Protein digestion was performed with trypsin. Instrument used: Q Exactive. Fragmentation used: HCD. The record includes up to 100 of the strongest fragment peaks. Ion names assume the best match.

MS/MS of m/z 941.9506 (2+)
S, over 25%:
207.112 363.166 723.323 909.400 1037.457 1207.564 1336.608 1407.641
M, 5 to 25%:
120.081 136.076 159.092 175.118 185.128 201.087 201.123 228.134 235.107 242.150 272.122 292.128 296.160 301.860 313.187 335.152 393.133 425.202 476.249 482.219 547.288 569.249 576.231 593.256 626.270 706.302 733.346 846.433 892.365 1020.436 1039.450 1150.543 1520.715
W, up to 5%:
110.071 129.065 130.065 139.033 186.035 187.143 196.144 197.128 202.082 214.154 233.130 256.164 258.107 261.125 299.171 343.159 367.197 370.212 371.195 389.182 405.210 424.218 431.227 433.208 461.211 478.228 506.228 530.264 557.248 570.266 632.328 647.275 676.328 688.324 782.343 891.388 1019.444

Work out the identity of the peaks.
175.12 y1 +R
335.15 y2 +C[Carbamidomethyl]
482.22 y3 +F
569.25 y4 +S
626.27 y5 +G
723.32 y6 +P
909.40 y7 +W
1037.46 y8 +Q
1150.54 y9 +I
1207.56 y10 +G
1336.61 y11 +E
1407.64 y12 +A
1520.72 y13 +L
235.11 b2 +AY
363.17 b3 +Q
476.25 b4 +L
547.29 b5 +A
676.33 b6 +E
733.35 b7 +G
846.43 b8 +I
706.30 y6-NH3
891.39 y7-H2O
1019.44 y8-H2O
1020.44 y8-NH3
530.26 b5-NH3
207.11 a2
185.13 int. LA
201.09 int. AE
214.15 int. QL-CO
242.15 int. QL
258.11 int. AEG
292.13 int. YQ
299.17 int. GIQ
313.19 int. QLA
389.18 int. PGSF
405.21 int. YQL
120.08 imm(F)
136.08 imm(Y)
159.09 imm(W)

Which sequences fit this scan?
AYQLAEGIQWPGSFC[Carbamidomethyl]R [0.99]

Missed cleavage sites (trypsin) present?
Missed cleavages: none.

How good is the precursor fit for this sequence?
Error in ppm: +1.8 (calculated m/z 941.9489).

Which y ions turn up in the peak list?
y1, y2, y3, y4, y5, y6, y7, y8, y9, y10, y11, y12 and y13.

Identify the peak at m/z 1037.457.
The peak at m/z 1037.457 belongs to y8, i.e. the last 8 residues (QWPGSFCR), charge 1+.